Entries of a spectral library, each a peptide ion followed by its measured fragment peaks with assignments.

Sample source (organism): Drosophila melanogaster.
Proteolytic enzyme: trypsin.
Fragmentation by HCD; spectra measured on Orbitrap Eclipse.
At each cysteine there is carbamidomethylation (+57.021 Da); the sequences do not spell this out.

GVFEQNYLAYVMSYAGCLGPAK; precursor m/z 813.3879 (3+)
159.091 11
171.113 23 internal LG
173.128 12
175.119 7
183.112 8
183.149 7
199.108 11
200.139 8 y(2)-H2O
201.123 15 y(2)-NH3
207.113 11 internal AY-CO
209.128 33
215.139 7
223.108 13
226.118 13 internal GPA
227.139 18
228.134 8
235.107 9 internal AY
235.144 8 internal YV-CO
240.097 7
243.134 7
263.139 7 internal YV
277.119 9 internal FE
283.166 11
304.166 7 b(3)
310.159 7
315.203 35 y(3)
372.225 52 y(4)
433.208 8 b(4)
475.306 7
485.309 21 y(5)
493.316 33
496.204 8
535.333 12
535.375 14
553.274 8
553.346 17
553.385 10
645.340 18 y(6)
682.282 7
702.360 100 y(7)
702.428 7
738.336 10
773.397 88 y(8)
795.926 8
821.345 8 b(7)-NH3
838.371 10 b(7)
842.500 9
926.546 9
927.047 11
936.458 55 y(9)
951.455 9 b(8)
983.585 13
1000.576 15
1005.473 23 b(9)-NH3
1020.520 9
1022.494 42 b(9)
1023.493 94 y(10)
1040.131 10
1154.531 60 y(11)
1168.536 11 b(10)-NH3
1185.554 31 b(10)
1253.604 11 y(12)
1254.608 13 y(12) 13C
1284.628 9 b(11)
Estimated confidence: 0.99

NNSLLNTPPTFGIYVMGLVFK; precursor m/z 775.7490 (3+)
171.113 12 internal GI
171.138 12
184.071 10
212.066 18 b(2)-NH3
216.098 10 internal NT
225.184 9
229.093 51 b(2)
235.144 24 internal YV-CO
263.139 10 internal YV
270.181 8 internal GLV
278.150 17 internal TPP-H2O
294.181 57 y(2)
296.161 15 internal TPP
298.115 43 b(3)-H2O
299.099 7 b(3)-NH3
302.153 12 internal MGL
316.125 25 b(3)
329.182 8 internal LNT
373.227 11
393.249 29 y(3)
401.220 14 internal VMGL
411.198 32 b(4)-H2O
429.209 20 b(4)
443.228 8 internal PPTF
500.249 28 internal PPTFG
506.333 11 y(4)
525.267 7 b(5)-NH3
542.293 16 b(5)
563.354 60 y(5)
564.283 12
585.339 14
613.333 17 internal PPTFGI
656.335 7 b(6)
663.352 10
694.394 79 y(6)
722.348 10
723.338 11
739.372 17 b(7)-H2O
740.361 31 b(7)-NH3
757.382 29 b(7)
777.398 15
784.929 35 y(14)²⁺
785.430 95
793.462 61 y(7)
876.466 9
956.525 95 y(8)
957.528 100 y(8) 13C
1034.525 7 b(10)-H2O
1035.522 9 b(10)-H2O 13C
1069.608 12 y(9)
1070.611 13 y(9) 13C
1126.630 36 y(10)
1127.633 50
1238.615 9 b(12)-H2O
1239.609 18 b(12)-NH3
1256.625 16 b(12)
1257.628 24 b(12) 13C
1273.696 10 y(11)
1274.701 20
1375.748 11
1454.791 8
1471.798 11 y(13)
1472.801 28
1569.854 12
Estimated confidence: 0.99

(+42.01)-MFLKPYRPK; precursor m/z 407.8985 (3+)
120.081 41 imm F
129.102 67 y(1)-H2O
133.086 2
136.076 1 imm Y
146.063 26 a(1)
147.113 2 y(1)
153.091 1
174.058 8 b(1)
197.165 1
226.155 1 y(2)-H2O
233.128 1 internal PY-CO
233.165 20 internal FL-CO
242.186 6 internal LK
244.165 2 y(2)
261.124 1 internal PY
261.160 3 internal FL
295.185 1
322.182 1 y(5)-NH3²⁺
330.695 7 y(5)²⁺
350.214 1 y(8)³⁺
375.202 1
386.231 2 y(6)-NH3²⁺
394.743 9 y(6)²⁺
400.198 2
400.267 2 y(3)
417.224 10 internal PYR
435.236 2
524.818 4 y(8)²⁺
532.288 12
545.320 2 y(4)-H2O
563.330 7 y(4)
642.372 2
643.357 6 y(5)-NH3
660.382 100 y(5)
771.454 2 y(6)-NH3
788.476 16 y(6)
901.561 2 y(7)
Estimated confidence: 0.99